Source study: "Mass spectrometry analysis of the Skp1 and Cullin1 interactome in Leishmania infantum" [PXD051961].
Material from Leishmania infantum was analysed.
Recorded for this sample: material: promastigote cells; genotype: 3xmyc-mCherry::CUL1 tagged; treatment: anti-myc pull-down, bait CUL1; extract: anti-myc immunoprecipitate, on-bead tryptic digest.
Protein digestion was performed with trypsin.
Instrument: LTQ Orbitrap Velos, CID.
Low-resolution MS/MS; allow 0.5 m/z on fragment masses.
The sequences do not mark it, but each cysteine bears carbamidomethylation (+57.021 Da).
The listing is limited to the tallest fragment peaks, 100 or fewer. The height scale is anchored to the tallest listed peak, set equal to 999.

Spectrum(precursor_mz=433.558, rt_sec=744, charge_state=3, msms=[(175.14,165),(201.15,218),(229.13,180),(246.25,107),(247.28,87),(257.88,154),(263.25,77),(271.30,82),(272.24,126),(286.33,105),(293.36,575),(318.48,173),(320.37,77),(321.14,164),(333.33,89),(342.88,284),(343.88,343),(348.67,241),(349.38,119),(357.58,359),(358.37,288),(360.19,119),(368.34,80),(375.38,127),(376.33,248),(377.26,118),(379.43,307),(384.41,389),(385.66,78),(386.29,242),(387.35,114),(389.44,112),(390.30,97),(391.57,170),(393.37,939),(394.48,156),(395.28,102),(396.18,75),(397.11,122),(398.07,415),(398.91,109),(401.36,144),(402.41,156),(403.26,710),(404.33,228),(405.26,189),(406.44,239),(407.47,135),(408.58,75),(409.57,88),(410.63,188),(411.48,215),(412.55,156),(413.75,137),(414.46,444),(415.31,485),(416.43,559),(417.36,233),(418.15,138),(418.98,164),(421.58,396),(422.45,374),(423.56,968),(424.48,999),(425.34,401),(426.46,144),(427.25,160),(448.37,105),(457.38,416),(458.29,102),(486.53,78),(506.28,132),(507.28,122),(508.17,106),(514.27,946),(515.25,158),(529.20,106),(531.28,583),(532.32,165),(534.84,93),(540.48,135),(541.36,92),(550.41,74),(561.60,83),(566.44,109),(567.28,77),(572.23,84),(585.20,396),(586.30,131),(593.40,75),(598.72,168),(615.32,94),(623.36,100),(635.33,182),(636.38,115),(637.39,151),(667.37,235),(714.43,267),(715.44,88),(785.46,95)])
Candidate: GSFHSVVAGANPR
Confidence: probable, 95%
Competing matches: none close
Formula: C56H87N19O17
Monoisotopic mass: 1297.6527 Da
Backbone bonds with an ion: 8 of 12
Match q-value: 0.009
Taxon: Leishmania infantum
Measured neutral mass: 1297.652 Da
Order not fixed by the main ion series: G1-S2, F3-V6
Labelled peaks: 514.27 = y5 or b11^2, 393.37 = b8^2, 293.36 = y6^2, 457.38 = y4 or b10^2, 421.58 = b9^2, 585.20 = y6, 357.58 = b7^2, 342.88 = y7^2, 714.43 = b7, 386.29 = y3, 175.14 = y1, 586.30 = y6 13C, 272.24 = y2, 785.46 = b8, 615.32 = b6, 715.44 = b7 13C, 368.34 = y3-18, 385.66 = y11^3